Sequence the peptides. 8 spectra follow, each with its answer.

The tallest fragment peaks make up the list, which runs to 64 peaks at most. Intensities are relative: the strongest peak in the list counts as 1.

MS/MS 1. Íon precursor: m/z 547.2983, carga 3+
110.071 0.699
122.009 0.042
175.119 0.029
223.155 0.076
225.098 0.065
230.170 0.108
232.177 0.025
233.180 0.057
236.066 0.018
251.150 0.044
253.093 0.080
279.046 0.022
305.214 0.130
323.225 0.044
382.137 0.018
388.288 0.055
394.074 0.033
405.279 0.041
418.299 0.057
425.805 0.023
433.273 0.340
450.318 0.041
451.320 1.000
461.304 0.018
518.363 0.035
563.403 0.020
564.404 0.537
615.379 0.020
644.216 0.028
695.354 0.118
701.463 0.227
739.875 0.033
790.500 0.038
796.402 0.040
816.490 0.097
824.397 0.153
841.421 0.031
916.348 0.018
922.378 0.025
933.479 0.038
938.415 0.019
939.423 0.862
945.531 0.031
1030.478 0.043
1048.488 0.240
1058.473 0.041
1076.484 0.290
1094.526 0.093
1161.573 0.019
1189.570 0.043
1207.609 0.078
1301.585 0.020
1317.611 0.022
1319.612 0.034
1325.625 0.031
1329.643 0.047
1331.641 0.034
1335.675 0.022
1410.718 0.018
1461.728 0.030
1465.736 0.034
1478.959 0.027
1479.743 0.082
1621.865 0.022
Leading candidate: [+304.2071]-QIC[+45.9877]EDHIK[+304.2071] (90%)
Peak identities:
110.071 0.699 = immonium H
122.009 0.042 = ?
175.119 0.029 = ?
223.155 0.076 = internal-HI-CO
225.098 0.065 = internal-DH-CO
230.170 0.108 = ?
232.177 0.025 = ?
233.180 0.057 = ?
236.066 0.018 = ?
251.150 0.044 = internal-HI
253.093 0.080 = internal-DH
279.046 0.022 = internal-C[+45.9877]E
305.214 0.130 = cleaved tag
323.225 0.044 = ?
382.137 0.018 = internal-EDH
388.288 0.055 = ?
394.074 0.033 = internal-C[+45.9877]ED
405.279 0.041 = a1
418.299 0.057 = ?
425.805 0.023 = ?
433.273 0.340 = b1
450.318 0.041 = ?
451.320 1.000 = y1
461.304 0.018 = ?
518.363 0.035 = a2
563.403 0.020 = ?
564.404 0.537 = y2
615.379 0.020 = ?
644.216 0.028 = ?
695.354 0.118 = b3
701.463 0.227 = y3
739.875 0.033 = ?
790.500 0.038 = ?
796.402 0.040 = a4
816.490 0.097 = y4
824.397 0.153 = b4
841.421 0.031 = ?
916.348 0.018 = ?
922.378 0.025 = ?
933.479 0.038 = ?
938.415 0.019 = ?
939.423 0.862 = b5
945.531 0.031 = y5
1030.478 0.043 = ?
1048.488 0.240 = a6
1058.473 0.041 = b6-H2O
1076.484 0.290 = b6
1094.526 0.093 = y6
1161.573 0.019 = a7
1189.570 0.043 = b7
1207.609 0.078 = y7
1301.585 0.020 = ?
1317.611 0.022 = ?
1319.612 0.034 = ?
1325.625 0.031 = ?
1329.643 0.047 = ?
1331.641 0.034 = ?
1335.675 0.022 = ?
1410.718 0.018 = ?
1461.728 0.030 = ?
1465.736 0.034 = ?
1478.959 0.027 = ?
1479.743 0.082 = ?
1621.865 0.022 = ?

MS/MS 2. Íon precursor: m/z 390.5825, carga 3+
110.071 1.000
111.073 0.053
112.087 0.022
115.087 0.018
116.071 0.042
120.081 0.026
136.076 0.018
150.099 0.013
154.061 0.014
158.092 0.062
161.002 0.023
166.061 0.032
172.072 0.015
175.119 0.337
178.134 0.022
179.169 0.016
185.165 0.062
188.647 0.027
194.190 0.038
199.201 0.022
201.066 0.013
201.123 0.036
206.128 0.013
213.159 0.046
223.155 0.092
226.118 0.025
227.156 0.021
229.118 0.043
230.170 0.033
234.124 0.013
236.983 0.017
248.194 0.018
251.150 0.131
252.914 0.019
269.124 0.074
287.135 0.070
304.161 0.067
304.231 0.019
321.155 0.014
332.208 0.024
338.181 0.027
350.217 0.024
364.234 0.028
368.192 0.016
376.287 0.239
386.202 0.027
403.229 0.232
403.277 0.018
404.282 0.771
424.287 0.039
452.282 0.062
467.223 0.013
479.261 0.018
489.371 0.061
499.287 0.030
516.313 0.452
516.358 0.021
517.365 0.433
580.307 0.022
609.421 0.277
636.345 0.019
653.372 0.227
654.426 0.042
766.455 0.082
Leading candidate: (+304.21)-VIHLVER (99%)
Molecular formula: C47[13C]7H93N13[15N]2O13
Mass error: +0.3 ppm
Residues whose order the peaks leave open: none
Peak identities:
110.071 1.000 = immonium H
111.073 0.053 = immonium H M+1
112.087 0.022 = immonium R-NH3
115.087 0.018 = ?
116.071 0.042 = ?
120.081 0.026 = ?
136.076 0.018 = ?
150.099 0.013 = ?
154.061 0.014 = ?
158.092 0.062 = y1-NH3
161.002 0.023 = ?
166.061 0.032 = ?
172.072 0.015 = ?
175.119 0.337 = y1
178.134 0.022 = ?
179.169 0.016 = ?
185.165 0.062 = internal-LV-CO
188.647 0.027 = ?
194.190 0.038 = ?
199.201 0.022 = ?
201.066 0.013 = ?
201.123 0.036 = internal-VE-CO
206.128 0.013 = ?
213.159 0.046 = internal-LV
223.155 0.092 = internal-IH-CO
226.118 0.025 = ?
227.156 0.021 = ?
229.118 0.043 = internal-VE
230.170 0.033 = ?
234.124 0.013 = ?
236.983 0.017 = ?
248.194 0.018 = ?
251.150 0.131 = internal-IH
252.914 0.019 = ?
269.124 0.074 = ?
287.135 0.070 = y2-NH3
304.161 0.067 = y2
304.231 0.019 = ?
321.155 0.014 = ?
332.208 0.024 = ?
338.181 0.027 = ?
350.217 0.024 = internal-HLV
364.234 0.028 = internal-IHL
368.192 0.016 = ?
376.287 0.239 = a1
386.202 0.027 = y3-NH3
403.229 0.232 = y3
403.277 0.018 = ?
404.282 0.771 = b1
424.287 0.039 = ?
452.282 0.062 = ?
467.223 0.013 = ?
479.261 0.018 = internal-HLVE
489.371 0.061 = a2
499.287 0.030 = y4-NH3
516.313 0.452 = y4
516.358 0.021 = ?
517.365 0.433 = b2
580.307 0.022 = ?
609.421 0.277 = ?
636.345 0.019 = y5-NH3
653.372 0.227 = y5
654.426 0.042 = b3
766.455 0.082 = y6

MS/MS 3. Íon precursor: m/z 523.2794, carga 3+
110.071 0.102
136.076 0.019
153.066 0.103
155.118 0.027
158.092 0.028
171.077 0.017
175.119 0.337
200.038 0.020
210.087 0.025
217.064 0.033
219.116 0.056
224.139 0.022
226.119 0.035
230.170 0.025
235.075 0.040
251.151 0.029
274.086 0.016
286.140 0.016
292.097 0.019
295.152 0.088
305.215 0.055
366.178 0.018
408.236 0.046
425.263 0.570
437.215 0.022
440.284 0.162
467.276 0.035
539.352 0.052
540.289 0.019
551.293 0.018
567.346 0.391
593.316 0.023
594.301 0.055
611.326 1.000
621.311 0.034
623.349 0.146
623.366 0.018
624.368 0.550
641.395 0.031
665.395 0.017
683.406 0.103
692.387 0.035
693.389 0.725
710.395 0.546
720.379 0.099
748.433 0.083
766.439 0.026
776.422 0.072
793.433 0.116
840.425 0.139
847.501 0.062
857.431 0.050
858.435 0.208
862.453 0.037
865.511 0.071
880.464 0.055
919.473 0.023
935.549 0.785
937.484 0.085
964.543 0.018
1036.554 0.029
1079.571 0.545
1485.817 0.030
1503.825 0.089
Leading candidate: (+304.21)-YVGSM(+15.99)VADIHR (99%)
Molecular formula: C62[13C]7H111N17[15N]2O20S
Mass error: +0.9 ppm
Residues whose order the peaks leave open: Y1-V2, I9-H10
Peak identities:
110.071 0.102 = immonium H
136.076 0.019 = immonium Y
153.066 0.103 = ?
155.118 0.027 = ?
158.092 0.028 = y1-NH3
171.077 0.017 = ?
175.119 0.337 = y1
200.038 0.020 = ?
210.087 0.025 = ?
217.064 0.033 = internal-SM(+15.99)-H2O
219.116 0.056 = ?
224.139 0.022 = ?
226.119 0.035 = ?
230.170 0.025 = ?
235.075 0.040 = internal-SM(+15.99)
251.151 0.029 = internal-IH
274.086 0.016 = internal-GSM(+15.99)-H2O
286.140 0.016 = internal-VAD
292.097 0.019 = internal-GSM(+15.99)
295.152 0.088 = y2-NH3
305.215 0.055 = cleaved tag
366.178 0.018 = internal-DIH
408.236 0.046 = y3-NH3
425.263 0.570 = y3
437.215 0.022 = internal-ADIH
440.284 0.162 = a1
467.276 0.035 = ?
539.352 0.052 = a2
540.289 0.019 = y4
551.293 0.018 = ?
567.346 0.391 = b2
593.316 0.023 = y5-H2O
594.301 0.055 = y5-NH3
611.326 1.000 = y5
621.311 0.034 = ?
623.349 0.146 = ?
623.366 0.018 = ?
624.368 0.550 = b3
641.395 0.031 = ?
665.395 0.017 = ?
683.406 0.103 = ?
692.387 0.035 = y6-H2O
693.389 0.725 = b4-H2O
710.395 0.546 = y6
720.379 0.099 = ?
748.433 0.083 = ?
766.439 0.026 = ?
776.422 0.072 = ?
793.433 0.116 = y7-CH4SO
840.425 0.139 = b5-H2O
847.501 0.062 = ?
857.431 0.050 = y7
858.435 0.208 = b5
862.453 0.037 = ?
865.511 0.071 = ?
880.464 0.055 = y8-CH4SO
919.473 0.023 = ?
935.549 0.785 = ?
937.484 0.085 = y9-CH4SO
964.543 0.018 = b7-CH4SO
1036.554 0.029 = y10-CH4SO
1079.571 0.545 = b8-CH4SO
1485.817 0.030 = ?
1503.825 0.089 = ?

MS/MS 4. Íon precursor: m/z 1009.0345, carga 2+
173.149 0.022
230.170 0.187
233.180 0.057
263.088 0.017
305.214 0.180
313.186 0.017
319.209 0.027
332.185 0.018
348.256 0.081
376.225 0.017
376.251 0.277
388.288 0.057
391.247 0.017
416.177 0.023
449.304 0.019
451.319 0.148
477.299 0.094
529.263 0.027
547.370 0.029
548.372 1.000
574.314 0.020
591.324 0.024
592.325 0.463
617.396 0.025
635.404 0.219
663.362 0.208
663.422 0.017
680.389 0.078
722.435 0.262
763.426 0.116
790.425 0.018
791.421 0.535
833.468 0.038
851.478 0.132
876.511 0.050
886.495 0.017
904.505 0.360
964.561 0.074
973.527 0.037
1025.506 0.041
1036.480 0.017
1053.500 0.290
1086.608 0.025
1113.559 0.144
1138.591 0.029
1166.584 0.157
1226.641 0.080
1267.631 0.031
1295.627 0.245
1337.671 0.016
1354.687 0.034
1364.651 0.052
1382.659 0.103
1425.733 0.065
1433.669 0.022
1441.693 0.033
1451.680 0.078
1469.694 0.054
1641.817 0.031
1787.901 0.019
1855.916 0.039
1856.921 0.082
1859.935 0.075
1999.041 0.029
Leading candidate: [+304.2071]-ATDAQLC[+45.9877]LESSPK[+304.2071] (90%)
Peak identities:
173.149 0.022 = ?
230.170 0.187 = ?
233.180 0.057 = ?
263.088 0.017 = internal-LC[+45.9877]
305.214 0.180 = cleaved tag
313.186 0.017 = internal-AQL
319.209 0.027 = ?
332.185 0.018 = ?
348.256 0.081 = a1
376.225 0.017 = ?
376.251 0.277 = b1
388.288 0.057 = ?
391.247 0.017 = ?
416.177 0.023 = internal-TDAQ
449.304 0.019 = a2
451.319 0.148 = y1
477.299 0.094 = b2
529.263 0.027 = ?
547.370 0.029 = ?
548.372 1.000 = y2
574.314 0.020 = b3-H2O
591.324 0.024 = ?
592.325 0.463 = b3
617.396 0.025 = y3-H2O
635.404 0.219 = y3
663.362 0.208 = b4
663.422 0.017 = ?
680.389 0.078 = ?
722.435 0.262 = y4
763.426 0.116 = a5
790.425 0.018 = ?
791.421 0.535 = b5
833.468 0.038 = y5-H2O
851.478 0.132 = y5
876.511 0.050 = a6
886.495 0.017 = b6-H2O
904.505 0.360 = b6
964.561 0.074 = y6
973.527 0.037 = ?
1025.506 0.041 = a7
1036.480 0.017 = b7-NH3
1053.500 0.290 = b7
1086.608 0.025 = ?
1113.559 0.144 = y7
1138.591 0.029 = a8
1166.584 0.157 = b8
1226.641 0.080 = y8
1267.631 0.031 = a9
1295.627 0.245 = b9
1337.671 0.016 = y9-NH3
1354.687 0.034 = ?
1364.651 0.052 = b10-H2O
1382.659 0.103 = b10
1425.733 0.065 = y10
1433.669 0.022 = ?
1441.693 0.033 = a11
1451.680 0.078 = b11-H2O
1469.694 0.054 = b11
1641.817 0.031 = y12
1787.901 0.019 = ?
1855.916 0.039 = ?
1856.921 0.082 = ?
1859.935 0.075 = ?
1999.041 0.029 = ?

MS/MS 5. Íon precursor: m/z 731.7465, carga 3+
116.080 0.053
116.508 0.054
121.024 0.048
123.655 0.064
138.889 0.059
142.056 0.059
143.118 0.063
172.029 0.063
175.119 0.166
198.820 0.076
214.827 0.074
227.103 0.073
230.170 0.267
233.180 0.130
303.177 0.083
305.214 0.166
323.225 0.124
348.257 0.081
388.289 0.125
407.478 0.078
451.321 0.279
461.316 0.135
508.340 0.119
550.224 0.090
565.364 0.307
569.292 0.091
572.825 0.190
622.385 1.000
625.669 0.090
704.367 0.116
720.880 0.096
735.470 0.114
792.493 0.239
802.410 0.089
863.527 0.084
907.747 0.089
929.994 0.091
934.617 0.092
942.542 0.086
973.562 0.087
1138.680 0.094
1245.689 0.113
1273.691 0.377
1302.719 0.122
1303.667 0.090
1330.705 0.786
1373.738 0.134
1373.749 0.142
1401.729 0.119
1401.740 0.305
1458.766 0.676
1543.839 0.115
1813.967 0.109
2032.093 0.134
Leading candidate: (+304.21)-RPITGGSGGGEGAGLGGGK(+304.21) (99%)
Molecular formula: C80[13C]14H159N25[15N]4O30
Mass error: +0.8 ppm
Residues whose order the peaks leave open: P2-G10
Peak identities:
116.080 0.053 = ?
116.508 0.054 = ?
121.024 0.048 = ?
123.655 0.064 = ?
138.889 0.059 = ?
142.056 0.059 = ?
143.118 0.063 = ?
172.029 0.063 = ?
175.119 0.166 = ?
198.820 0.076 = ?
214.827 0.074 = ?
227.103 0.073 = ?
230.170 0.267 = ?
233.180 0.130 = ?
303.177 0.083 = ?
305.214 0.166 = cleaved tag
323.225 0.124 = ?
348.257 0.081 = ?
388.289 0.125 = ?
407.478 0.078 = ?
451.321 0.279 = y1
461.316 0.135 = b1
508.340 0.119 = y2
550.224 0.090 = ?
565.364 0.307 = y3
569.292 0.091 = ?
572.825 0.190 = b10++
622.385 1.000 = y4
625.669 0.090 = ?
704.367 0.116 = ?
720.880 0.096 = b14-H2O++
735.470 0.114 = y5
792.493 0.239 = y6
802.410 0.089 = ?
863.527 0.084 = y7
907.747 0.089 = ?
929.994 0.091 = ?
934.617 0.092 = ?
942.542 0.086 = ?
973.562 0.087 = ?
1138.680 0.094 = ?
1245.689 0.113 = a11
1273.691 0.377 = b11
1302.719 0.122 = a12
1303.667 0.090 = ?
1330.705 0.786 = b12
1373.738 0.134 = ?
1373.749 0.142 = a13
1401.729 0.119 = ?
1401.740 0.305 = b13
1458.766 0.676 = b14
1543.839 0.115 = ?
1813.967 0.109 = ?
2032.093 0.134 = ?

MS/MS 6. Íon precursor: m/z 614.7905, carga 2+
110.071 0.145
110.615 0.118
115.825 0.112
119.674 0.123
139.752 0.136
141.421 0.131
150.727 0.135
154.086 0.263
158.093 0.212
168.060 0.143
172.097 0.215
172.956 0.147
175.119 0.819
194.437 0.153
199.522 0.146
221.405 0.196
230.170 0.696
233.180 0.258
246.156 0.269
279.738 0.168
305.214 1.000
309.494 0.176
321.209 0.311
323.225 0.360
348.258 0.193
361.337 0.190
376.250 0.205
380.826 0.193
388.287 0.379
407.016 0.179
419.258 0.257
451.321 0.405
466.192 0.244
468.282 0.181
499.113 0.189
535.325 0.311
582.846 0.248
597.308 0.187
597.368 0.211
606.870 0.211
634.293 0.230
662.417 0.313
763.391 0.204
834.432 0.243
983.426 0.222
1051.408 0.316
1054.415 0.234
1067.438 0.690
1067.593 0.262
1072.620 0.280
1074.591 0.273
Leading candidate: [+304.2071]-NSQEAC[+45.9877]AR (90%)
Peak identities:
110.071 0.145 = ?
110.615 0.118 = ?
115.825 0.112 = ?
119.674 0.123 = ?
139.752 0.136 = ?
141.421 0.131 = ?
150.727 0.135 = ?
154.086 0.263 = ?
158.093 0.212 = y1-NH3
168.060 0.143 = ?
172.097 0.215 = ?
172.956 0.147 = ?
175.119 0.819 = y1
194.437 0.153 = ?
199.522 0.146 = ?
221.405 0.196 = ?
230.170 0.696 = ?
233.180 0.258 = ?
246.156 0.269 = y2
279.738 0.168 = ?
305.214 1.000 = cleaved tag
309.494 0.176 = ?
321.209 0.311 = ?
323.225 0.360 = ?
348.258 0.193 = ?
361.337 0.190 = ?
376.250 0.205 = ?
380.826 0.193 = ?
388.287 0.379 = ?
407.016 0.179 = ?
419.258 0.257 = b1
451.321 0.405 = ?
466.192 0.244 = y4
468.282 0.181 = ?
499.113 0.189 = ?
535.325 0.311 = ?
582.846 0.248 = ?
597.308 0.187 = ?
597.368 0.211 = ?
606.870 0.211 = ?
634.293 0.230 = ?
662.417 0.313 = ?
763.391 0.204 = b4
834.432 0.243 = b5
983.426 0.222 = b6
1051.408 0.316 = ?
1054.415 0.234 = ?
1067.438 0.690 = ?
1067.593 0.262 = ?
1072.620 0.280 = ?
1074.591 0.273 = ?

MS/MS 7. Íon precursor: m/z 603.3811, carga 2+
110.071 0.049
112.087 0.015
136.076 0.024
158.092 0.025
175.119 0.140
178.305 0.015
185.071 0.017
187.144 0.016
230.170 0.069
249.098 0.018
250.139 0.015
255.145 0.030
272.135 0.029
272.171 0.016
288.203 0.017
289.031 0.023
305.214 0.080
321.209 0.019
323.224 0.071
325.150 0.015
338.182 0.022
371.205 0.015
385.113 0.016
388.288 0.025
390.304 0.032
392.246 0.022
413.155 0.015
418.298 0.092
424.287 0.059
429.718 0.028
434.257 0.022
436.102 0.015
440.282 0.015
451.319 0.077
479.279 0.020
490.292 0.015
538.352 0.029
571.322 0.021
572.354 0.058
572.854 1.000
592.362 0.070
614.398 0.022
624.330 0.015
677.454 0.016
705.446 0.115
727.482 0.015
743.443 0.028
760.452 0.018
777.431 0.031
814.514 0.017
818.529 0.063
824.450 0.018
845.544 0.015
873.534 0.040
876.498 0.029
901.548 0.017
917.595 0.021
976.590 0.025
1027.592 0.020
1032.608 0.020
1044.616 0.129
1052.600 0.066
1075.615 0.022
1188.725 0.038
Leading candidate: (+304.21)-SSIIIVNR (99%)
Molecular formula: C47[13C]7H97N13[15N]2O15
Mass error: +1.0 ppm
Residues whose order the peaks leave open: none
Peak identities:
110.071 0.049 = ?
112.087 0.015 = immonium R-NH3
136.076 0.024 = ?
158.092 0.025 = y1-NH3
175.119 0.140 = y1
178.305 0.015 = ?
185.071 0.017 = ?
187.144 0.016 = ?
230.170 0.069 = ?
249.098 0.018 = ?
250.139 0.015 = ?
255.145 0.030 = ?
272.135 0.029 = y2-NH3
272.171 0.016 = ?
288.203 0.017 = ?
289.031 0.023 = ?
305.214 0.080 = cleaved tag
321.209 0.019 = ?
323.224 0.071 = ?
325.150 0.015 = ?
338.182 0.022 = ?
371.205 0.015 = y3-NH3
385.113 0.016 = ?
388.288 0.025 = ?
390.304 0.032 = ?
392.246 0.022 = b1
413.155 0.015 = ?
418.298 0.092 = ?
424.287 0.059 = ?
429.718 0.028 = ?
434.257 0.022 = ?
436.102 0.015 = ?
440.282 0.015 = ?
451.319 0.077 = ?
479.279 0.020 = b2
490.292 0.015 = ?
538.352 0.029 = ?
571.322 0.021 = ?
572.354 0.058 = ?
572.854 1.000 = ?
592.362 0.070 = b3
614.398 0.022 = y5
624.330 0.015 = ?
677.454 0.016 = a4
705.446 0.115 = b4
727.482 0.015 = y6
743.443 0.028 = ?
760.452 0.018 = ?
777.431 0.031 = ?
814.514 0.017 = y7
818.529 0.063 = b5
824.450 0.018 = ?
845.544 0.015 = ?
873.534 0.040 = ?
876.498 0.029 = ?
901.548 0.017 = ?
917.595 0.021 = b6
976.590 0.025 = ?
1027.592 0.020 = ?
1032.608 0.020 = ?
1044.616 0.129 = ?
1052.600 0.066 = ?
1075.615 0.022 = ?
1188.725 0.038 = ?

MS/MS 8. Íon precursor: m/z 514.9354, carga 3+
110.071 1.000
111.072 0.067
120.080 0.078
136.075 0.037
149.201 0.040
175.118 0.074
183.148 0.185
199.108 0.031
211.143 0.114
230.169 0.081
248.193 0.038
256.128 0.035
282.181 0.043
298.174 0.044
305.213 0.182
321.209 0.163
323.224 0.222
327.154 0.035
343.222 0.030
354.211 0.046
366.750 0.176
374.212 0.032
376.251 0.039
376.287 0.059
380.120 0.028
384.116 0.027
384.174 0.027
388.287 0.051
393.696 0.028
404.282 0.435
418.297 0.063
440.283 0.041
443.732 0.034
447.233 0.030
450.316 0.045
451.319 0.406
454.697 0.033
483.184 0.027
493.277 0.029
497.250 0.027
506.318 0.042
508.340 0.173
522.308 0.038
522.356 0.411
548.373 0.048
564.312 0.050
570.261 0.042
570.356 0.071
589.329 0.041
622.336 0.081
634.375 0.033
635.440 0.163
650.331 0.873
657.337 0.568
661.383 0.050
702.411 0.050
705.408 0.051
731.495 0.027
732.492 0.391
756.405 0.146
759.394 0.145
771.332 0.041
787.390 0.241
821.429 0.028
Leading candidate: [+304.2071]-VPC[+45.9877]HVC[+45.9877]GK[+304.2071] (90%)
Peak identities:
110.071 1.000 = immonium H
111.072 0.067 = immonium H M+1
120.080 0.078 = ?
136.075 0.037 = ?
149.201 0.040 = ?
175.118 0.074 = ?
183.148 0.185 = ?
199.108 0.031 = ?
211.143 0.114 = ?
230.169 0.081 = ?
248.193 0.038 = ?
256.128 0.035 = ?
282.181 0.043 = ?
298.174 0.044 = ?
305.213 0.182 = cleaved tag
321.209 0.163 = ?
323.224 0.222 = ?
327.154 0.035 = ?
343.222 0.030 = ?
354.211 0.046 = ?
366.750 0.176 = ?
374.212 0.032 = ?
376.251 0.039 = ?
376.287 0.059 = a1
380.120 0.028 = ?
384.116 0.027 = internal-PC[+45.9877]H
384.174 0.027 = ?
388.287 0.051 = ?
393.696 0.028 = ?
404.282 0.435 = b1
418.297 0.063 = ?
440.283 0.041 = ?
443.732 0.034 = b5++
447.233 0.030 = y5++
450.316 0.045 = ?
451.319 0.406 = y1
454.697 0.033 = ?
483.184 0.027 = internal-PC[+45.9877]HV
493.277 0.029 = ?
497.250 0.027 = ?
506.318 0.042 = ?
508.340 0.173 = y2
522.308 0.038 = ?
522.356 0.411 = ?
548.373 0.048 = ?
564.312 0.050 = ?
570.261 0.042 = y7++
570.356 0.071 = ?
589.329 0.041 = ?
622.336 0.081 = a3
634.375 0.033 = ?
635.440 0.163 = ?
650.331 0.873 = b3
657.337 0.568 = y3
661.383 0.050 = ?
702.411 0.050 = ?
705.408 0.051 = ?
731.495 0.027 = ?
732.492 0.391 = ?
756.405 0.146 = y4
759.394 0.145 = a4
771.332 0.041 = ?
787.390 0.241 = b4
821.429 0.028 = ?

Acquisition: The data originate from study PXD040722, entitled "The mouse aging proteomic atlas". The biological source of the sample is Mus musculus. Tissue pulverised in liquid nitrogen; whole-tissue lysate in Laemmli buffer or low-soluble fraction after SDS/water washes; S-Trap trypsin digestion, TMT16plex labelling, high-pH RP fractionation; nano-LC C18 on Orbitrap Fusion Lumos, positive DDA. Proteins were digested with trypsin. Analysis was carried out on Orbitrap Fusion Lumos.